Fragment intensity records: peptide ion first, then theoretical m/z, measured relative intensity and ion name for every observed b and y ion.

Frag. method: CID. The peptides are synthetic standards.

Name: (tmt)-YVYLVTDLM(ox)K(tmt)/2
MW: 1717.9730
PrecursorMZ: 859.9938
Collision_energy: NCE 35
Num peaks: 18
376.276 220 y1
393.234 410 b1
492.302 549 b2
523.311 100 y2
636.395 699 y3
655.365 529 b3
751.422 200 y4
768.449 899 b4
852.470 230 y5
867.518 480 b5
951.538 400 y6
968.565 210 b6
1064.622 260 y7
1083.592 999 b7
1196.676 180 b8
1227.686 410 y8
1326.754 230 y9
1343.712 80 b9

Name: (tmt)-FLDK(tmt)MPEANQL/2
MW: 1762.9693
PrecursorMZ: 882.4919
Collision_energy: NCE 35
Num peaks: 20
377.239 80 b1
490.323 70 b2
547.328 110 b5++
595.854 40 b6++
605.350 619 b3
637.834 20 y9++
660.375 400 b7++
671.336 190 y6
695.894 220 b8++
752.915 480 b9++
802.376 170 y7
816.945 999 b10++
962.608 130 b4
1093.648 320 b5
1159.634 470 y8
1274.661 70 y9
1319.743 40 b7
1387.745 50 y10
1390.781 50 b8
1504.823 30 b9

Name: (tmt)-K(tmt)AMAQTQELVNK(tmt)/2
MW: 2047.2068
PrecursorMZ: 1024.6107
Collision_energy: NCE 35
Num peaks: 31
376.276 434 y1
490.319 686 y2
530.814 101 y7++
545.328 50 b6++
587.428 767 b1
589.387 464 y3
609.357 71 b7++
630.361 131 y9++
658.465 454 b2
673.879 414 b8++
695.882 20 y10++
702.471 605 y4
730.421 373 b9++
779.955 111 b10++
789.506 525 b3
831.514 293 y5
836.976 222 b11++
860.543 575 b4
959.572 373 y6
988.601 605 b5
1060.620 394 y7
1089.649 242 b6
1188.679 333 y8
1217.708 353 b7
1259.716 484 y9
1346.750 767 b8
1390.756 596 y10
1459.834 706 b9
1461.793 777 y11
1558.903 999 b10
1672.946 484 b11

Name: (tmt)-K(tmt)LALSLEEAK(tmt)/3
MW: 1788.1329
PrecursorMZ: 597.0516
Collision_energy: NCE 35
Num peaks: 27
294.218 70 b1++
350.760 170 b2++
376.276 270 y1
386.278 679 b3++
442.820 629 b4++
447.313 460 y2
486.336 999 b5++
542.878 639 b6++
545.321 20 y8++
576.355 490 y3
587.428 50 b1
607.400 779 b7++
671.921 500 b8++
700.512 10 b2
705.398 509 y4
707.440 300 b9++
771.549 50 b3
818.482 539 y5
884.633 50 b4
905.514 260 y6
971.665 50 b5
1018.598 110 y7
1084.749 20 b6
1089.635 30 y8
1202.719 30 y9
1213.792 20 b7
1342.835 10 b8

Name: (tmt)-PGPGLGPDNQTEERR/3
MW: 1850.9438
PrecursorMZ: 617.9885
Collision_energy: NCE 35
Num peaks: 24
230.635 151 y3++
327.223 19 b1
331.220 94 y2
345.680 19 y5++
384.244 94 b2
409.709 19 y6++
460.263 57 y3
466.731 999 y7++
538.319 151 b4
572.771 94 y9++
589.305 19 y4
601.281 94 y10++
651.403 226 b5
657.823 38 y11++
690.353 19 y5
708.424 207 b6
734.861 132 y13++
763.371 94 y14++
839.423 264 b14++
920.504 528 b8
932.454 57 y7
1034.547 19 b9
1392.696 38 b12
1521.738 94 b13

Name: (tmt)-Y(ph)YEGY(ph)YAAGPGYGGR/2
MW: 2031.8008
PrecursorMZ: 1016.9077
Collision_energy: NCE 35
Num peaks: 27
452.225 30 y4
473.200 110 b1
509.247 40 y5
606.299 220 y6
634.758 10 y12++
636.263 60 b2
663.321 390 y7
699.280 20 y13++
734.358 220 y8
765.306 190 b3
780.811 20 y14++
805.395 160 y9
822.327 40 b4
968.458 999 y10
1065.357 100 b5
1211.488 30 y11
1228.420 130 b6
1268.510 190 y12
1299.457 230 b7
1370.495 310 b8
1427.516 160 b9
1524.569 20 b10
1560.615 70 y14
1581.590 20 b11
1744.653 30 b12
1801.675 10 b13
1858.696 30 b14

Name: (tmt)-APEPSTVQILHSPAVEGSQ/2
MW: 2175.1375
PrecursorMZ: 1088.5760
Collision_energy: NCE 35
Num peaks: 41
398.260 30 b2
420.173 40 y4
456.215 20 y9++
512.757 10 y10++
519.241 50 y5
527.303 390 b3
569.299 20 y11++
590.278 20 y6
624.355 30 b4
682.862 20 y13++
687.331 709 y7
701.898 190 b11++
711.387 40 b5
745.414 779 b12++
774.363 330 y8
793.941 100 b13++
812.435 160 b6
825.428 60 y16++
829.459 420 b14++
878.993 500 b15++
889.950 20 y17++
911.422 689 y9
938.476 200 y18++
943.515 999 b16++
972.025 330 b17++
1015.541 589 b18++
1024.506 529 y10
1039.562 460 b8
1137.590 110 y11
1152.646 509 b9
1265.648 939 y12
1364.717 70 y13
1402.789 859 b11
1465.765 30 y14
1489.821 809 b12
1586.874 20 b13
1649.849 230 y16
1657.911 20 b14
1756.979 20 b15
1778.892 10 y17
1875.945 240 y18

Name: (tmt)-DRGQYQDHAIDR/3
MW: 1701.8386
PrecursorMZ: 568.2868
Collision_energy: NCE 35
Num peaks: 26
175.119 100 y1
306.167 30 y5++
343.693 10 b4++
345.197 50 b1
363.680 10 y6++
403.230 30 y3
425.224 40 b5++
427.709 20 y7++
474.267 80 y4
489.254 90 b6++
501.298 40 b2
509.241 20 y8++
546.767 999 b7++
558.320 140 b3
601.781 40 y10++
611.326 440 y5
615.297 120 b8++
650.815 150 b9++
679.832 60 y11++
686.378 10 b4
707.357 40 b10++
726.353 40 y6
764.871 789 b11++
854.411 10 y7
977.500 20 b6
1092.527 40 b7